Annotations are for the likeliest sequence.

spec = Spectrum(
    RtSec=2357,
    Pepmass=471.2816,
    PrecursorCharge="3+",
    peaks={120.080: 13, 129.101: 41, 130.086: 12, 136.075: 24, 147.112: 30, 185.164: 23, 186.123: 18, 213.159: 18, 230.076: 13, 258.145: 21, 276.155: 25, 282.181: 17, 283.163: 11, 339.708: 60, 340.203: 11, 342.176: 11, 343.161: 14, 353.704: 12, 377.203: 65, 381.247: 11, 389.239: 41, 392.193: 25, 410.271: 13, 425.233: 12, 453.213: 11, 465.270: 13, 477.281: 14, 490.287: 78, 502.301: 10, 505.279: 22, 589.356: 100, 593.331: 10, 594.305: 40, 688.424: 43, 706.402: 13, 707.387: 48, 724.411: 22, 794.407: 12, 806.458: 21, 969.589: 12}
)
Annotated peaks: 147.112 y1; 276.155 y2; 377.203 y3; 490.287 y4; 589.356 y5; 688.424 y6; 969.589 y9; 724.411 b6; 129.101 y1-H2O; 130.086 y1-NH3; 258.145 y2-H2O; 425.233 b3-H2O; 594.305 b5-NH3; 706.402 b6-H2O; 707.387 b6-NH3; 353.704 b6-H2O++; 806.458 b7-NH3; 185.164 internal-LV-CO; 213.159 internal-LV; 282.181 internal-PAL; 381.247 internal-PALV
Match: QWKPALVVLTEK, probability 0.99
Modified residues: none | Chemical formula: C67H110N16O17 | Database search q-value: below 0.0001 | Species: Mus musculus | Observed mass: 1410.823 Da | Order not fixed by the main ion series: Q1-K3, P4-L6

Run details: Sample from Mus musculus. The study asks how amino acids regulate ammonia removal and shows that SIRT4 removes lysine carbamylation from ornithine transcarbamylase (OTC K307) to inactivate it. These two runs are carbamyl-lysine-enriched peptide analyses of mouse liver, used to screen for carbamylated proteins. Conditions of this sample: material: liver; extract: carbamyl-lysine peptide immunoenrichment. enzyme=trypsin. The instrument was Orbitrap Fusion Lumos, and the fragmentation method was HCD.